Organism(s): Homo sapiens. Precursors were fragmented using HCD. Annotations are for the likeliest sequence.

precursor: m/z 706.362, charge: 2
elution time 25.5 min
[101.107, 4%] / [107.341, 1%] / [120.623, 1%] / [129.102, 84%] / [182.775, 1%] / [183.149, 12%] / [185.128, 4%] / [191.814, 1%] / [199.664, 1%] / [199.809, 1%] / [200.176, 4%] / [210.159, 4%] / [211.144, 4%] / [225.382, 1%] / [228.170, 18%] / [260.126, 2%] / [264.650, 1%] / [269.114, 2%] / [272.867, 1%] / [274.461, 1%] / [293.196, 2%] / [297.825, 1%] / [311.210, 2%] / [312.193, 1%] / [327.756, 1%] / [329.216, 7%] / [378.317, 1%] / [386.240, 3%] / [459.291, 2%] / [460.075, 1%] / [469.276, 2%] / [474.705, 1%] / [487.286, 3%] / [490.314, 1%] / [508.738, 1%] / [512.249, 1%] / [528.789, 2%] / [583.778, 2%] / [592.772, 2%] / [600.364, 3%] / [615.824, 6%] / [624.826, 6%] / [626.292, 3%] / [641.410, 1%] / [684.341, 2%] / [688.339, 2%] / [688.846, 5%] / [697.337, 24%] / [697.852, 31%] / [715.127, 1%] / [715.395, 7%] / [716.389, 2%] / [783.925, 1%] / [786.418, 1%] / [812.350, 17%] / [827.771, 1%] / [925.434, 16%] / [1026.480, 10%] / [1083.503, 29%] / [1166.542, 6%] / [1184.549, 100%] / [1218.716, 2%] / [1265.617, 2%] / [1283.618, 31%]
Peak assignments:
* 269.114 = y2
* 512.249 = y4
* 626.292 = y5
* 812.350 = y7
* 925.434 = y8
* 1026.480 = y9
* 1083.503 = y10
* 1184.549 = y11
* 1283.618 = y12
* 228.170 = b2
* 329.216 = b3
* 386.240 = b4
* 487.286 = b5
* 600.364 = b6
* 715.395 = b7
* 528.789 = b10²⁺
* 615.824 = b12²⁺
* 1166.542 = y11-H2O
* 583.778 = y11-H2O²⁺
* 1265.617 = y12-H2O
* 210.159 = b2-H2O
* 211.144 = b2-NH3
* 311.210 = b3-H2O
* 312.193 = b3-NH3
* 469.276 = b5-H2O
* 101.107 = a1
* 200.176 = a2
* 459.291 = a5
* 697.852 = precursor-NH3²⁺
Sequences that fit:
1) KVTGTLDANRSSY - 0.99
Modified residues: none
Elemental formula: C59H98N18O22
Bond coverage: 12 of 12
Order not fixed by the main ion series: none